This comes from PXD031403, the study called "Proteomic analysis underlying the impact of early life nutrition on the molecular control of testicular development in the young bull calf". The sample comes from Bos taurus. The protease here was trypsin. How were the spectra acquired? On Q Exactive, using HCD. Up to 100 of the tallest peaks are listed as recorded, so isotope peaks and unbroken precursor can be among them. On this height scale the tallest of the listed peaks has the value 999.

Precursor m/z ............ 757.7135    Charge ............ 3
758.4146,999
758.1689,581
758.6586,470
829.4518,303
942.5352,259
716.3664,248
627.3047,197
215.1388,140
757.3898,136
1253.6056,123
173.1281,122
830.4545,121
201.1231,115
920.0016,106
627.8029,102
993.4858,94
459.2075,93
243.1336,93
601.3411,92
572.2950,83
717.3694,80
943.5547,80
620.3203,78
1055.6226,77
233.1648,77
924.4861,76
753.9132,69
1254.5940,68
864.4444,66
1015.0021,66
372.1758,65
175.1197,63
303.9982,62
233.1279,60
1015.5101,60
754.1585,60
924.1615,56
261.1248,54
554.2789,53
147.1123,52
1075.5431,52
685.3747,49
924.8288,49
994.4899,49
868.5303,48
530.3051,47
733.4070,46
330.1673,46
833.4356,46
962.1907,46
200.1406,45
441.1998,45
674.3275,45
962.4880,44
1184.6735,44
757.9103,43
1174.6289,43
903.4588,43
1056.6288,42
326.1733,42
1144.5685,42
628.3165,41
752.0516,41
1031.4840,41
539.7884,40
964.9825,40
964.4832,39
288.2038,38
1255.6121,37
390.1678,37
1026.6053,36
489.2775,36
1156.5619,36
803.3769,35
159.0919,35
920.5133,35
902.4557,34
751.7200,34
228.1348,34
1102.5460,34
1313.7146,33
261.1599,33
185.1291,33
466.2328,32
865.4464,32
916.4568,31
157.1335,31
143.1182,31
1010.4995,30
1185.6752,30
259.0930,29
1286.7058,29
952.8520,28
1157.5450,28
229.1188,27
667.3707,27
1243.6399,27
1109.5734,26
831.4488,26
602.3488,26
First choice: ELTFDTHALVLDLEAHGFDK
Confidence: very high, 98%
Mods: none
Mass error: -1.4 ppm
Protein: Coiled-coil domain containing 90B (CCDC90B, A0AAA9TGQ0)
Organism: Bos taurus
Precursor neutral mass: 2270.119 Da
Peak identities: 147.1123 (y(1)); 466.2328 (y(4)); 674.3275 (y(6)); 803.3769 (y(7)); 916.4568 (y(8)); 1031.4840 (y(9)); 1144.5685 (y(10)); 1243.6399 (y(11)); 833.4356 (y(15)++); 964.4832 (y(17)++); 1015.0021 (y(18)++); 243.1336 (b(2)); 903.4588 (b(16)++); 326.1733 (b(3)-H2O); 1010.4995 (b(9)-H2O); 1109.5734 (b(10)-H2O); 215.1388 (a(2)); 751.7200 (precursor-H2O+++); 752.0516 (precursor-H2O+++ iso1); 964.9825 (y(17)++ iso1); 1015.5101 (y(18)++ iso1)
Likely co-fragmented peptide: SLEELLLDANQLR (2+, m/z 757.42): 175.1197 (y(1)); 201.1231 (b(2)); 288.2038 (y(2)); 330.1673 (b(3)); 459.2075 (b(4)); 530.3051 (y(4)); 572.2950 (b(5)); 601.3411 (y(5)); 685.3747 (b(6)); 716.3664 (y(6)); 829.4518 (y(7)); 942.5352 (y(8)); 1055.6226 (y(9)); 1184.6735 (y(10)); 1313.7146 (y(11))